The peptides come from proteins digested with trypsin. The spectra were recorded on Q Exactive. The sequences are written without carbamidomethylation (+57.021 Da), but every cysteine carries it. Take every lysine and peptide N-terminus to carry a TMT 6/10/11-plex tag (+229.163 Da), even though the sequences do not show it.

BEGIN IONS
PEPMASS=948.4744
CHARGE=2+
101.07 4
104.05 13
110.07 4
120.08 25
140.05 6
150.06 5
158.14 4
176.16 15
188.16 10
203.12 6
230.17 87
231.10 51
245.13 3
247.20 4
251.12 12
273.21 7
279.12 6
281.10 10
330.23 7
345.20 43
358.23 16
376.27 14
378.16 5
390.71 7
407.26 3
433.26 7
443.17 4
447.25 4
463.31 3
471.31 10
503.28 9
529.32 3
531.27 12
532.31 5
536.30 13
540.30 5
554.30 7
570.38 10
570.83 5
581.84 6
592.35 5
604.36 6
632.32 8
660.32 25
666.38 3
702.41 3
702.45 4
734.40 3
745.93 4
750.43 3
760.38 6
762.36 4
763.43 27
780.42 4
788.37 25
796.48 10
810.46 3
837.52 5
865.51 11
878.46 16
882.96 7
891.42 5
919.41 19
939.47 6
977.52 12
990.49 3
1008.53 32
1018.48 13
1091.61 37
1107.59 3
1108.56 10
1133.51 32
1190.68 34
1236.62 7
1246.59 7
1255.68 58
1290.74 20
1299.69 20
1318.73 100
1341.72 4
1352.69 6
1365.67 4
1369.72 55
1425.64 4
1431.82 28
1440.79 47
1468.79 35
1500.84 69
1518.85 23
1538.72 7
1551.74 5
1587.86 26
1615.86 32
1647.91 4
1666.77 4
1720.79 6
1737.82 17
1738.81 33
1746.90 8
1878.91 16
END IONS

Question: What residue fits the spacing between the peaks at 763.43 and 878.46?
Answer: The separation is 115.03, consistent with aspartate (D) at residue mass 115.03.

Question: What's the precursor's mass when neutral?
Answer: 1894.934 Da, which is the difference m/z − 1.00728 multiplied by 2.

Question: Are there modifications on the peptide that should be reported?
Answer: No, nothing to report.

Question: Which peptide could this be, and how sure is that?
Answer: DWEQMVDINCK
Match probability: 99%

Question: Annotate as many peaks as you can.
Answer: 376.27 y1; 536.30 y2; 763.43 y4; 878.46 y5; 977.52 y6; 1108.56 y7; 1236.62 y8; 1365.67 y9; 1551.74 y10; 345.20 b1; 531.27 b2; 660.32 b3; 788.37 b4; 919.41 b5; 1018.48 b6; 1133.51 b7; 1246.59 b8; 503.28 a2; 632.32 a3; 760.38 a4; 891.42 a5; 990.49 a6; 939.47 precursor-18^2; 101.07 Imm-Q; 104.05 Imm-M; 230.17 tag ion